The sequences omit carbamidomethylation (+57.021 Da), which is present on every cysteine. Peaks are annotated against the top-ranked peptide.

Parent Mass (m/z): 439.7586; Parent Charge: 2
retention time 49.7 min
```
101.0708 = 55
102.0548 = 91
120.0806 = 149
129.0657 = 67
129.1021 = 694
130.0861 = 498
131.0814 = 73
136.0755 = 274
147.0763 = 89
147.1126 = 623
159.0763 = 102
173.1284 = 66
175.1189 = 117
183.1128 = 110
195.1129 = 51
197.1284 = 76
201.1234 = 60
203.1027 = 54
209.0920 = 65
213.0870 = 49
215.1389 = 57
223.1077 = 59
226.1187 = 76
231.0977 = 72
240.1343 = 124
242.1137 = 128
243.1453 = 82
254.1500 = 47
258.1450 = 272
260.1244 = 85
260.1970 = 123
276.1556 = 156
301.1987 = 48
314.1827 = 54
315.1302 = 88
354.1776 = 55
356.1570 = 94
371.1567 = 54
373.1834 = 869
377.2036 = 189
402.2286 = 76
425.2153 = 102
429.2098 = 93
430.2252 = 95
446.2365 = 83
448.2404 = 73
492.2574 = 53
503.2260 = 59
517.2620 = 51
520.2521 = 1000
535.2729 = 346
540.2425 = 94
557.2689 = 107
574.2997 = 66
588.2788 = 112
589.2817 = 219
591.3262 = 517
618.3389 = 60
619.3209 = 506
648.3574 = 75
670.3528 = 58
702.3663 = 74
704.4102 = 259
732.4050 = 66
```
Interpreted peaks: 147.11: y1 +K, 260.20: y2 +L, 373.18: b3 +RTD, 520.25: b4 +F, 619.32: b5 +V, 732.41: b6 +L, 129.10: y1-H2O, 130.09: y1-NH3, 356.16: b3-NH3, 503.23: b4-NH3, 492.26: a4, 591.33: a5, 704.41: a6, 120.08: immonium F
Best match: RTDFVLK
Confidence: 80%
Observed mass: 877.503 Da
Apparently also in the isolation window: NKADQLISATEK/3 at m/z 439.91, with 243.15: b2, 276.16: y2, 314.18: b3, 377.20: y3, 429.21: b4, 448.24: y4, 535.27: y5, 557.27: b5, 648.36: y6, 670.35: b6

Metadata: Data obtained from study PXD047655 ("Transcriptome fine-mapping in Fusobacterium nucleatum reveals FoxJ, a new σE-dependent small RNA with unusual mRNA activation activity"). Derived from Fusobacterium nucleatum subsp. nucleatum ATCC 23726. Conditions of this sample: strain: ATCC 23726; material: cells; genome: NZ_CP028109.1. The digest was prepared with trypsin. The spectra come from Orbitrap Fusion, and fragmentation was by HCD.